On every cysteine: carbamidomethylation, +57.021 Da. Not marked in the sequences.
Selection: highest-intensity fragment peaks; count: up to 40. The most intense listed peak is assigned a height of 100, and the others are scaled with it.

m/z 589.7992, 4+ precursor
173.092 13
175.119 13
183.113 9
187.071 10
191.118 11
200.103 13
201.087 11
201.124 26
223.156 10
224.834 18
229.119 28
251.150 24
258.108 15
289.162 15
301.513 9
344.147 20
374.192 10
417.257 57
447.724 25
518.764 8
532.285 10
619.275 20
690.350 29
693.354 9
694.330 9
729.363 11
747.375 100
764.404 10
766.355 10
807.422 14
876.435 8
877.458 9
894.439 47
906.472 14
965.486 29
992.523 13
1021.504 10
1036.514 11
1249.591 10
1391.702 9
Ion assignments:
173.09 → internal AE-CO
187.07 → internal DA
200.10 → b3
201.09 → internal AE
201.12 → internal DL-CO
223.16 → internal LH-CO
229.12 → internal DL
251.15 → internal LH
258.11 → internal GAE
344.15 → internal DLD
374.19 → y7 2+
417.26 → y3
447.72 → y8 2+
518.76 → y10 2+
532.29 → y4
690.35 → y6
729.36 → y7-H2O
747.38 → y7
876.44 → y8-H2O
894.44 → y8
965.49 → y9
1036.51 → y10
1391.70 → b13
Proposed peptide: AGAEWLHLVDLDAAFGTGDNRK
Confidence: 90%
Competing matches: none found
Calculated mass: 2355.1608 Da | Share of listed intensity explained: 72% | Bond coverage: 8 of 21 | Neutral mass: 2355.168 Da | Order taken from the database: A1-A3, E4-D12, T17-G18, N20-K22

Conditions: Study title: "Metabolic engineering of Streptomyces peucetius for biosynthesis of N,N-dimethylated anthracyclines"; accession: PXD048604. Organism: Streptomyces peucetius subsp. caesius. Digestion protease: trypsin. Spectra were recorded on Q Exactive HF using HCD fragmentation.